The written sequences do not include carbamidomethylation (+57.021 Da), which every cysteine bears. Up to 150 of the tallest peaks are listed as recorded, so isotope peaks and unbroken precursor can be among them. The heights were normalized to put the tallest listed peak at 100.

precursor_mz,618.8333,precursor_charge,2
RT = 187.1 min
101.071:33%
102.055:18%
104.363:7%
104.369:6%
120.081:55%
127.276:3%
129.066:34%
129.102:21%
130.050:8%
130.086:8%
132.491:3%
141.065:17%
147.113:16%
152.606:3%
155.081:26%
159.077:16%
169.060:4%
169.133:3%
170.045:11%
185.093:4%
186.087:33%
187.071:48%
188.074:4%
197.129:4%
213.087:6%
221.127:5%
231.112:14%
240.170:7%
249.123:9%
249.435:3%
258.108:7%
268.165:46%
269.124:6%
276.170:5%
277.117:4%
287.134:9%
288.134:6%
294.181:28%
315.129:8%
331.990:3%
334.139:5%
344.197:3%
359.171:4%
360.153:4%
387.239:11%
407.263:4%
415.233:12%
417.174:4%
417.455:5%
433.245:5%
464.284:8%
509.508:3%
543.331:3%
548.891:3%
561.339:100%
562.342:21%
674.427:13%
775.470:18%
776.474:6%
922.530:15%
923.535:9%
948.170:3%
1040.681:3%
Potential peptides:
* GAGEFTLPGLFK: 99%
PTMs: none
Elemental formula: C59H89N13O16
Explained intensity: 82%
Bond coverage: 10 of 11
Source protein: DNA-binding protein HU (hup, A0ABR4R8P5)
Stretches of unproven order: G1-A2
Ion assignments:
ion	m/z
a2+	101.07
Imm-E	102.06
Imm-F	120.08
b2+	129.07
y1-H2O+	129.10
y1-NH3+	130.09
y1+	147.11
int PG	155.08
int GE-CO	159.08
int GE-H2O	169.06
b3+	186.09
int GE	187.07
int GE 13C	188.07
int FT-CO	221.13
int FT-H2O	231.11
int FT	249.12
int AGE	258.11
int LPG	268.17
y2-H2O+	276.17
int EF	277.12
a4+	287.13
y2+	294.18
b4+	315.13
int GEF	334.14
y3+	407.26
int PGLF	415.23
y4+	464.28
y5+	561.34
y5+ 13C	562.34
y6+	674.43
y7+	775.47
y7+ 13C	776.47
y8+	922.53
y8+ 13C	923.54

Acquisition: Biological source: Bordetella bronchiseptica. Digestion protease: trypsin. Recorded on Q Exactive.